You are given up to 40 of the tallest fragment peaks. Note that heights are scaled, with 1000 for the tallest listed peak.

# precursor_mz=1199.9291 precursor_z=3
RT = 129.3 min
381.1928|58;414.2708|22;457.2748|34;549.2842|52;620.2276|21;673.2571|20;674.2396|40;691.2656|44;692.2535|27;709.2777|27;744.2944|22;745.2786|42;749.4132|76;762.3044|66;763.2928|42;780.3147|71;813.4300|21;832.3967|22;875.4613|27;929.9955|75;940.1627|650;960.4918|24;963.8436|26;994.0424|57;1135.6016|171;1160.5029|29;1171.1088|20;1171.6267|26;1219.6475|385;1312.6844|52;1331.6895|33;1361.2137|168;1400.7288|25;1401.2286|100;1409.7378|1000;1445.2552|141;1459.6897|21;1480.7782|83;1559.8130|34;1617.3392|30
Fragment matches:
ion	m/z
y7++	457.2748
y13++	749.4132
y16++	929.9955
y17++	994.0424
y20++	1135.6016
y22++	1219.6475
y23++	1312.6844
y24++	1361.2137
y25++	1409.7378
y26++	1445.2552
y27++	1480.7782
y29++	1559.8130
b7	709.2777
b8	780.3147
b11	1160.5029
y25-H2O++	1400.7288
y25-NH3++	1401.2286
b6-H2O	620.2276
b7-H2O	691.2656
b7-NH3	692.2535
b8-H2O	762.3044
b8-NH3	763.2928
int PPW	381.1928
int PPWPA	549.2842
Putative peptide: SNYDGTAAPPWPAPGEKPTYPSALSEFPLQRPR
Confidence in the match: 0.90
Molecular formula: C164H241N43O49 | Theoretical neutral mass: 3596.7688 Da | Intensity explained: 73% | Cleavages seen: 12 of 32 | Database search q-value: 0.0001 | Order not fixed by the main ion series: S1-D4, G5-T6, P12-A13, P14-E16, P18-Y20, P21-E26, F27-R33

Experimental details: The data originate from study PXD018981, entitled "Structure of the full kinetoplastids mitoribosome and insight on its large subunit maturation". Species listed for the study: Leishmania tarentolae and Trypanosoma cruzi cruzi. Enzymatic digestion was performed using trypsin. Instrument used: Q Exactive.